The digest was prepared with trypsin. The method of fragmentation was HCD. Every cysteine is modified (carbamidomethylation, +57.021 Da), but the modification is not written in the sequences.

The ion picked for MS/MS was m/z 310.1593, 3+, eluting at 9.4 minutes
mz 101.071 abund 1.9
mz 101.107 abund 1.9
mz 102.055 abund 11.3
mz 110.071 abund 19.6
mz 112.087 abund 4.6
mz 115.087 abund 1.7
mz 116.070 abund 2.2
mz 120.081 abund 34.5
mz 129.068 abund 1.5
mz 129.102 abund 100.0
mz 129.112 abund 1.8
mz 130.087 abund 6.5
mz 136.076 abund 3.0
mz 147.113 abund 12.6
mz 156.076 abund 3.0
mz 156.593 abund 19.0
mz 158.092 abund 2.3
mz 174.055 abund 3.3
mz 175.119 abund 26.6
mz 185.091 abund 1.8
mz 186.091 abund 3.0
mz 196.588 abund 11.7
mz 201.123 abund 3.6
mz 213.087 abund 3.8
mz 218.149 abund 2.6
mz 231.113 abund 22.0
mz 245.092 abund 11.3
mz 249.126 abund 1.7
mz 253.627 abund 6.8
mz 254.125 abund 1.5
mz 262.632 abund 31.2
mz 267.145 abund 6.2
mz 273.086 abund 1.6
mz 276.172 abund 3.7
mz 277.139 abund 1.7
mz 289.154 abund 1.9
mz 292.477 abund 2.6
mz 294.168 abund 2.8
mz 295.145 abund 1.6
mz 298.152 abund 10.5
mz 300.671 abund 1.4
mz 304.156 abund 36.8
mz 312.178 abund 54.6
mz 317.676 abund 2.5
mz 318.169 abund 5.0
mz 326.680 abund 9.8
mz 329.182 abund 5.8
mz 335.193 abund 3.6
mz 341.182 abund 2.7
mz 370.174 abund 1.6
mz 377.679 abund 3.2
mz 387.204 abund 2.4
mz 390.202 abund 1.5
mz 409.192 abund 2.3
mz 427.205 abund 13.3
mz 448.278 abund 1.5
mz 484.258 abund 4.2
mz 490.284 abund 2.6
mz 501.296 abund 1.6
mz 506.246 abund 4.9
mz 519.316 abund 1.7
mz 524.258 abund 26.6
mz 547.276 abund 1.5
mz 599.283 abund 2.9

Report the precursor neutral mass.
Multiplying (m/z − 1.00728) by 3 gives a neutral mass of 927.456 Da.

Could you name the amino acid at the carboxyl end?
Residue: arginine (R).

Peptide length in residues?
Number of residues: 7.

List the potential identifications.
EFKPDHR (almost certain, 99%)

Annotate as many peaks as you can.
immonium K at 101.107, a1 at 102.055, immonium H at 110.071, immonium R-NH3 at 112.087, immonium F at 120.081, immonium R at 129.112, y2++ at 156.593, y1-NH3 at 158.092, y1 at 175.119, int(PD-CO) at 185.091, int(PD) at 213.087, a2 at 249.126, y4-H2O++ at 253.627, y4++ at 262.632, y6+++ at 267.145, int(FK) at 276.172, y2-H2O at 294.168, p-H2O+++ at 304.156, y2 at 312.178, y5-H2O++ at 317.676, y5-NH3++ at 318.169, y5++ at 326.680, int(KPD) at 341.182, b6++ at 377.679, b3-H2O at 387.204, y3-H2O at 409.192, y3 at 427.205, b4-H2O at 484.258, y4-H2O at 506.246, y4 at 524.258, b5-H2O at 599.283